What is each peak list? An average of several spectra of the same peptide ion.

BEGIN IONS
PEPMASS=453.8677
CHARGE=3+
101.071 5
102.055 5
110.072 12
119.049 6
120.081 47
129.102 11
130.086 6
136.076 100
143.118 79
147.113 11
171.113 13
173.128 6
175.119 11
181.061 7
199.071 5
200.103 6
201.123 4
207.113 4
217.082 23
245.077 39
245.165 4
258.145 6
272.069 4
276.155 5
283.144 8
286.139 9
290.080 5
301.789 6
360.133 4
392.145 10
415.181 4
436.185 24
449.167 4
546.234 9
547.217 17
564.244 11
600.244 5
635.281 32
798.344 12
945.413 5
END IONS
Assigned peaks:
mz,ion
147.113,y_1+ +K
276.155,y_2+ +E
436.185,y_3+ +C(cam)
564.244,y_4+ +Q
635.281,y_5+ +A
798.344,y_6+ +Y
945.413,y_7+ +F
171.113,b_2+ +GI
286.139,b_3+ +D
415.181,b_4+ +E
129.102,y_1-H2O+
130.086,y_1-NH3+
546.234,y_4-H2O+
547.217,y_4-NH3+
143.118,a_2+
258.145,a_3+
200.103,AQ internal
217.082,DE-CO internal
245.077,DE internal
272.069,C(cam)E-H2O internal
290.080,C(cam)E internal
360.133,AQC(cam) internal
392.145,DEF internal
101.071,imm. Q
102.055,imm. E
120.081,imm. F
136.076,imm. Y
Match: GIDEFYAQC(cam)EK (prob. 99%)
Modified residues: carbamidomethylation on C9
Monoisotopic mass: 1358.5813 Da
Share of listed intensity explained: 86%
Protein: Tryptophan synthase alpha chain (trpA, P0A877)
Location: 110-120
Taxon: Escherichia coli
Residues whose order the peaks leave open: G1-I2

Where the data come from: The analysed material came from Escherichia coli. Fragmentation by HCD.